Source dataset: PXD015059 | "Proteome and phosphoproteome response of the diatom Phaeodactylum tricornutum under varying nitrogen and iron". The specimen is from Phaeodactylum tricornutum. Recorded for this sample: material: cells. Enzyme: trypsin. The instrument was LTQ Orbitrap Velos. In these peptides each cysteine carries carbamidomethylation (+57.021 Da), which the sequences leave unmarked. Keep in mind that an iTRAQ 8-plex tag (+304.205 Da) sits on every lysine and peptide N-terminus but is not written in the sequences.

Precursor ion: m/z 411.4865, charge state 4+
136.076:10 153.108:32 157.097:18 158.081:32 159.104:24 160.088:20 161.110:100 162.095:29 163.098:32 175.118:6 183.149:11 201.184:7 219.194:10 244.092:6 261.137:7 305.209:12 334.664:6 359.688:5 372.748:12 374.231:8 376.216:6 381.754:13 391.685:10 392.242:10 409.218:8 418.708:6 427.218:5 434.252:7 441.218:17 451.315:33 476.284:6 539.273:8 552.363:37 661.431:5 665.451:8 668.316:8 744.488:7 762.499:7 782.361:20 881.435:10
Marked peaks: y1 +K at 451.315 | y2 +T at 552.363 | y3 +L at 665.451 | y4 +P at 762.499 | y4²⁺ at 381.754 | b1 +S at 392.242 | b2 +M(ox) at 539.273 | b3 +E at 668.316 | b4 +N at 782.361 | b5 +V at 881.435 | y4-H2O at 744.488 | y4-H2O²⁺ at 372.748 | tag ion at 305.209
Best hit: SM(ox)ENVPLTK - 99%
Modifications: oxidation on M2 | Molecular formula: C57[13C]14H123N17[15N]2O22S | Monoisotopic mass: 1641.9221 Da | Mass error: -3.2 ppm | Bond coverage: 8 of 8 | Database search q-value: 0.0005 | Residues the ladder does not order: none